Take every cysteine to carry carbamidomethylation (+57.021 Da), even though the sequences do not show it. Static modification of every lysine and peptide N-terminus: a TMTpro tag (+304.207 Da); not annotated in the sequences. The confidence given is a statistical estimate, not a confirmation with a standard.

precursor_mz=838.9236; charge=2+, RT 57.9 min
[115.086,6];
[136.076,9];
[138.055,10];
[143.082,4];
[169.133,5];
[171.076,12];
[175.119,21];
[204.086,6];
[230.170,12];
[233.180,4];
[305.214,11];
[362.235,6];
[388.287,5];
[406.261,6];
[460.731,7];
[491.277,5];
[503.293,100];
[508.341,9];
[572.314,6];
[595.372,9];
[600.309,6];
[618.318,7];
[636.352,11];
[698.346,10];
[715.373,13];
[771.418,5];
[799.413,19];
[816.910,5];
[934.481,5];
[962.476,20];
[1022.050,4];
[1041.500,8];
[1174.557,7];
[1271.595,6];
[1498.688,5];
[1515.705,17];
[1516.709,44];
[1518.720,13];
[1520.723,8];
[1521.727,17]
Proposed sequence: TTEYYPN[Deamidated]GGLTR [very strong]
Modified residues: deamidation on N7
Elemental formula: C68[13C]7H114N16[15N]2O25
Monoisotopic mass: 1675.8378 Da
Mass error: -3.1 ppm
Share of listed intensity explained: 55%
Backbone bonds with an ion: 7 of 11
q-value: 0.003
Species: Homo sapiens
Explained peaks: 136.076 -> Imm-Y, 175.119 -> y1, 305.214 -> intact tag, 406.261 -> b1, 503.293 -> y5, 600.309 -> y6-H2O, 618.318 -> y6, 636.352 -> b3, 698.346 -> y7-NH3, 715.373 -> y7, 771.418 -> a4, 799.413 -> b4, 934.481 -> a5, 962.476 -> b5, 1041.500 -> y9, 1174.557 -> b7, 1271.595 -> y11

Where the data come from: The sample was taken from Homo sapiens. Enzyme used for proteolysis: trypsin. Fragmentation by HCD; spectra measured on Orbitrap Exploris 480.